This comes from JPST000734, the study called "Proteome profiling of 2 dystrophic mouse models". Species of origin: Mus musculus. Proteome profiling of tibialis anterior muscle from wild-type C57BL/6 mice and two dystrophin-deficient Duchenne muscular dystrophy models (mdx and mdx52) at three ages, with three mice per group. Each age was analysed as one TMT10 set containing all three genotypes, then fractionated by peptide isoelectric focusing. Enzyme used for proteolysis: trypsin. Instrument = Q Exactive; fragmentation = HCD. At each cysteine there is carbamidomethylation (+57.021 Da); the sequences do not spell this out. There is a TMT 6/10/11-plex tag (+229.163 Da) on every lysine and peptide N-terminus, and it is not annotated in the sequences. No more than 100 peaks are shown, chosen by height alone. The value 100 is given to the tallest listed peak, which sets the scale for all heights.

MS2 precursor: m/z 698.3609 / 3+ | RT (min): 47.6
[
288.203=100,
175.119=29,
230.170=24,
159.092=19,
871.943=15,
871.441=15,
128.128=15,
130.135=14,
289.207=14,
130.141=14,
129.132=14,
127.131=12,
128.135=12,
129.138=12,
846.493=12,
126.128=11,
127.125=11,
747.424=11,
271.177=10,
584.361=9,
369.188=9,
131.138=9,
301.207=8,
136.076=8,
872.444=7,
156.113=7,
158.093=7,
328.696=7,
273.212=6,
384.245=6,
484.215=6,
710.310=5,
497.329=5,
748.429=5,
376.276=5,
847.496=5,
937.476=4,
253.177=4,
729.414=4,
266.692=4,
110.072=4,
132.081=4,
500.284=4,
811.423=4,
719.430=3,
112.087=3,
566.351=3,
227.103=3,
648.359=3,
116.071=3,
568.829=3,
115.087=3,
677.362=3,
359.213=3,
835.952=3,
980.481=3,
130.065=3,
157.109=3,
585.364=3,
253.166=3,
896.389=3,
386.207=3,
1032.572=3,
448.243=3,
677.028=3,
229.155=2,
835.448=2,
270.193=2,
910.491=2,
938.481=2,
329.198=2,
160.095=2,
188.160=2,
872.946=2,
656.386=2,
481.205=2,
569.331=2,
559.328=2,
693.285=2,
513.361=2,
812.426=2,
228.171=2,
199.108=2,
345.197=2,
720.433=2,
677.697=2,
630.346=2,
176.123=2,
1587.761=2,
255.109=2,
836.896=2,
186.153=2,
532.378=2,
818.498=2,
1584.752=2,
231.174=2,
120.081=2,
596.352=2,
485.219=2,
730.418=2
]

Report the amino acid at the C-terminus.
Residue: arginine (R).

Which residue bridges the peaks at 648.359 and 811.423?
The two peaks differ by 163.064; this matches tyrosine (Y), residue mass 163.063.

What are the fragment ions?
  175.12 y1
  288.20 y2
  500.28 y4
  656.39 y5
  328.70 y5^2
  386.21 y6^2
  301.21 b1
  448.24 b2
  648.36 b4
  811.42 b5
  910.49 b6
  157.11 y1-18
  158.09 y1-17
  270.19 y2-18
  271.18 y2-17
  980.48 y8-17
  384.25 b2-64
  497.33 b3-64
  584.36 b4-64
  630.35 b4-18
  747.42 b5-64
  846.49 b6-64
  1032.57 b7-64
  273.21 a1
  677.03 precursor-64^3
  199.11 PE-28 internal
  227.10 PE internal
  369.19 DRP internal
  484.22 DRPD internal
  710.31 PEDRPD internal
  112.09 Imm-R-17
  136.08 Imm-Y
  159.09 Imm-W
  230.17 tag ion
  126.13 reporter ion
  127.13 reporter ion
  127.13 reporter ion
  128.13 reporter ion
  128.14 reporter ion
  129.13 reporter ion
  129.14 reporter ion
  130.14 reporter ion
  130.14 reporter ion
  131.14 reporter ion
  160.10 Imm-W M+1
  176.12 y1 M+1
  231.17 tag ion M+1
  289.21 y2 M+1
  329.20 y5^2 M+1
  485.22 DRPD internal M+1
  585.36 b4-64 M+1
  677.36 precursor-64^3 M+1
  677.70 precursor-64^3 M+2
  748.43 b5-64 M+1
  812.43 b5 M+1
  847.50 b6-64 M+1

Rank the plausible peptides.
1. AM[Oxidation]LSYVWPEDRPDLR (0.99)

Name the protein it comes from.
Iron-sulfur clusters transporter ABCB7, mitochondrial (Abcb7, Q61102), residues 123 to 137.